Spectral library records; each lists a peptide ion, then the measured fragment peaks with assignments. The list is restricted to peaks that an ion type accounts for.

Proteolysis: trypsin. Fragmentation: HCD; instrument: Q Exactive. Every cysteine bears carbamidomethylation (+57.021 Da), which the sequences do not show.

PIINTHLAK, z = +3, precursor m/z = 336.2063
796.466(0.15) <y7+>
683.384(0.43) <y6+>
666.359(0.08) <y6-NH3+>
665.377(0.07) <y6-H2O+>
569.342(0.13) <y5+>
468.295(0.08) <y4+>
466.242(0.27) <int INTH>
446.272(0.81) <y8-H2O++>
398.740(0.09) <y7++>
353.158(0.10) <int NTH>
331.234(0.09) <y3+>
218.150(0.13) <y2+>
211.144(0.18) <b2+>
183.149(0.66) <a2+>
147.113(1.00) <y1+>
130.087(0.56) <y1-NH3+>
129.102(0.74) <y1-H2O+>
110.072(0.38) <Imm-H>
Probability: 99%

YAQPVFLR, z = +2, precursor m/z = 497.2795
830.490(0.10) <y7+>
759.454(0.16) <y6+>
742.428(0.09) <y6-NH3+>
631.393(1.00) <y5+>
614.370(0.04) <y5-NH3+>
534.339(0.06) <y4+>
435.273(0.12) <y3+>
418.247(0.04) <y3-NH3+>
363.166(0.05) <b3+>
344.198(0.04) <int PVF>
316.201(0.04) <y5++>
288.204(0.05) <y2+>
261.160(0.06) <int FL>
235.109(0.16) <b2+>
233.165(0.08) <int FL-CO>
207.113(0.29) <a2+>
200.103(0.04) <int AQ>
197.129(0.04) <int PV>
175.119(0.19) <y1+>
169.134(0.04) <int PV-CO>
158.093(0.03) <y1-NH3+>
136.076(0.68) <Imm-Y>
120.081(0.20) <Imm-F>
101.072(0.45) <Imm-Q>
Probability: 99%

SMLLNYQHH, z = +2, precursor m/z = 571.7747
924.469(0.15) <y7+>
811.386(0.24) <y6+>
698.301(0.28) <y5+>
584.260(0.09) <y4+>
332.165(0.20) <b3+>
293.136(0.15) <y2+>
275.126(0.14) <y2-H2O+>
219.080(0.52) <b2+>
191.085(0.37) <a2+>
156.077(0.15) <y1+>
136.076(0.15) <Imm-Y>
110.072(1.00) <Imm-H>
101.072(0.07) <Imm-Q>
Probability: 99%

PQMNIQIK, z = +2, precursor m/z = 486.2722
874.483(0.57) <y7+>
857.457(0.25) <y7-NH3+>
746.425(0.63) <y6+>
712.344(0.11) <b6+>
584.287(0.17) <b5+>
477.763(0.18) <parent-NH3++>
471.203(0.20) <b4+>
388.256(0.09) <y3+>
371.232(0.09) <y3-NH3+>
260.197(0.22) <y2+>
226.119(1.00) <b2+>
198.124(0.36) <a2+>
147.113(0.53) <y1+>
130.087(0.36) <y1-NH3+>
129.103(0.46) <y1-H2O+>
101.072(0.19) <Imm-Q>
Probability: 99%

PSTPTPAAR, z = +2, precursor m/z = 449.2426
800.428(0.48) <y8+>
713.396(0.26) <y7+>
612.347(1.00) <y6+>
594.332(0.05) <y6-H2O+>
515.295(0.10) <y5+>
414.247(0.28) <y4+>
397.221(0.09) <y4-NH3+>
357.201(0.04) <y7++>
348.197(0.22) <y7-H2O++>
306.677(0.10) <y6++>
286.139(0.07) <b3+>
268.129(0.32) <b3-H2O+>
240.135(0.05) <int PAA>
207.628(0.04) <y4++>
199.108(0.08) <int TP>
189.087(0.05) <int ST>
185.092(0.23) <b2+>
175.119(0.30) <y1+>
171.113(0.08) <int TP-CO>
171.076(0.04) <int ST-H2O>
167.081(0.43) <b2-H2O+>
158.092(0.08) <y1-NH3+>
157.097(0.22) <a2+>
Probability: 99%